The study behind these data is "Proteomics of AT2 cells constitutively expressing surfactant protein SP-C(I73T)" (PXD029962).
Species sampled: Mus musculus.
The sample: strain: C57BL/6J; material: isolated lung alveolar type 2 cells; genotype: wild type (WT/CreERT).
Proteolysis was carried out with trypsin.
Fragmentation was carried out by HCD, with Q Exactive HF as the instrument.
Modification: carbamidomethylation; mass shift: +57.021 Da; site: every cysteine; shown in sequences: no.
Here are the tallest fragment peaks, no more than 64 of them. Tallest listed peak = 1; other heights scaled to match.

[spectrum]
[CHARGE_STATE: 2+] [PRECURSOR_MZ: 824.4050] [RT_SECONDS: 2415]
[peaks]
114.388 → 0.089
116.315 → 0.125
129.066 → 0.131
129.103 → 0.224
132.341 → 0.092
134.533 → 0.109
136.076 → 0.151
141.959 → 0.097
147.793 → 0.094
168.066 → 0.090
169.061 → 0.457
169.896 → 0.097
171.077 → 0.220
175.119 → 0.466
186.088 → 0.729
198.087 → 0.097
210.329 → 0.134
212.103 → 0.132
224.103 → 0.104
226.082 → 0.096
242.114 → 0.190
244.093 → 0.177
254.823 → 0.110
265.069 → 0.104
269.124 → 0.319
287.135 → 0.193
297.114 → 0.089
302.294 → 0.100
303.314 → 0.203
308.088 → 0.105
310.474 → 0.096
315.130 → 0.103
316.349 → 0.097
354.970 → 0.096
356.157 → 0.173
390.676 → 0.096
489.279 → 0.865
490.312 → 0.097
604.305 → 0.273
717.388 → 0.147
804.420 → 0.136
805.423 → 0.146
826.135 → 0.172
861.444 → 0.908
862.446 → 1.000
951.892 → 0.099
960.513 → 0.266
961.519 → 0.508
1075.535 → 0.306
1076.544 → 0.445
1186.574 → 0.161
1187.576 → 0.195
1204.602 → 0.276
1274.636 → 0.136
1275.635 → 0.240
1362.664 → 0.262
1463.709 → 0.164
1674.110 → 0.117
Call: GQTSAQDVGSLDSVQR
ID confidence: 0.99
Runners-up: none
Calculated monoisotopic mass: 1646.7860 Da
Backbone bonds with an ion: 11 of 15
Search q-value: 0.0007
Protein match: Epiplakin (Eppk1, Q8R0W0)
Protein's organism: Mus musculus
Precursor neutral mass: 1646.795 Da
Residues the ladder does not order: G1-Q2, A5-Q6, S13-Q15
Peak annotations:
169.061  b2-NH3
175.119  y1
186.088  b2
244.093  internal-QD
269.124  b3-H2O
287.135  b3
315.130  internal-AQD
356.157  b4-H2O
489.279  y4
604.305  y5
717.388  y6
804.420  y7
861.444  y8
862.446  y8+i
960.513  y9
1075.535  y10
1186.574  y11-NH3
1187.576  y11-NH3+i
1274.636  y12